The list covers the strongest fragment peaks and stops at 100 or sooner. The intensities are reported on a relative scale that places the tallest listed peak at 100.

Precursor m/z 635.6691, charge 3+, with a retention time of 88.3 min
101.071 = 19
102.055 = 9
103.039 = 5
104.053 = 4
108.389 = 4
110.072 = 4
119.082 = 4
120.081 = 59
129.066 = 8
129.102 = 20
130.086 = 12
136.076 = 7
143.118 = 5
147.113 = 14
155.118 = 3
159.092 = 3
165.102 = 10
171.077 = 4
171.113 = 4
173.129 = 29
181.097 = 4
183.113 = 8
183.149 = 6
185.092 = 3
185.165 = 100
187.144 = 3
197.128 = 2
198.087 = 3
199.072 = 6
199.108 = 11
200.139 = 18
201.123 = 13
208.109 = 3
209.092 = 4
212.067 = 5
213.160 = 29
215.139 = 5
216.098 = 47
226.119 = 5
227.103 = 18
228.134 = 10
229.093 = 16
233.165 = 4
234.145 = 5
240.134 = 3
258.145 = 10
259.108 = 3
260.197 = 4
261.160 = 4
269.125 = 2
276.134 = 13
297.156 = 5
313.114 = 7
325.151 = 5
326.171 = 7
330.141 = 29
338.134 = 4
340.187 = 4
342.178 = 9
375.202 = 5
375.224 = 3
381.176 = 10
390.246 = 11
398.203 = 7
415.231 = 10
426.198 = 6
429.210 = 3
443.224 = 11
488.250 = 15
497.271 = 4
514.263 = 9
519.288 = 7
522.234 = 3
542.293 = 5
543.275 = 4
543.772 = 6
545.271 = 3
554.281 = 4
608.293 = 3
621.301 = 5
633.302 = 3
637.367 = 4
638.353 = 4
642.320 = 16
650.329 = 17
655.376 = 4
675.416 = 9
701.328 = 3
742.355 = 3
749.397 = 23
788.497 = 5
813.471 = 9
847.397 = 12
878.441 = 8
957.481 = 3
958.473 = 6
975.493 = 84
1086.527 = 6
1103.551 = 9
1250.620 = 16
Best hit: LVTNNIFQPEVMERSK
Match probability: 99%
Chemical formula: C83H137N23O26S; Error: +1.5 ppm; Intensity explained: 74%; Bond coverage: 12 of 15; Species: Mus musculus; Precursor neutral mass: 1903.985 Da
Peak annotations:
ion	m/z
imm(Q)	101.071
imm(E)	102.055
imm(M)	104.053
imm(F)	120.081
y1-H2O	129.102
y1-NH3	130.086
y1	147.113
internal VT-CO	173.129
internal VT-H2O	183.113
a2	185.165
internal TN-H2O	198.087
internal PE-CO	199.108
internal NI-CO	200.139
internal VT	201.123
internal PE-H2O	209.092
b2	213.160
internal TN	216.098
internal QP	226.119
internal PE	227.103
internal NI	228.134
internal NN	229.093
internal IF-CO	233.165
y2	234.145
internal IF	261.160
internal FQ	276.134
internal PEV	326.171
internal TNN	330.141
internal NNI	342.178
y6^2	375.202
y3	390.246
internal VTNN	429.210
internal TNNI	443.224
y8^2	488.250
y4	519.288
b5	542.293
y9-H2O^2	543.275
y5-NH3	633.302
b6-H2O	637.367
b6-NH3	638.353
y5	650.329
b6	655.376
internal PEVMER	742.355
y6	749.397
y7	878.441
y8-H2O	957.481
y8-NH3	958.473
y8	975.493
y9-NH3	1086.527
y9	1103.551
y10	1250.620

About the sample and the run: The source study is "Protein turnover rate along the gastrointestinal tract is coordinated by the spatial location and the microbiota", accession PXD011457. In terms of species, the sample is from Mus musculus. Sample details: fraction: SAX fraction pH 11. The digesting enzyme was trypsin. Fragmentation | HCD.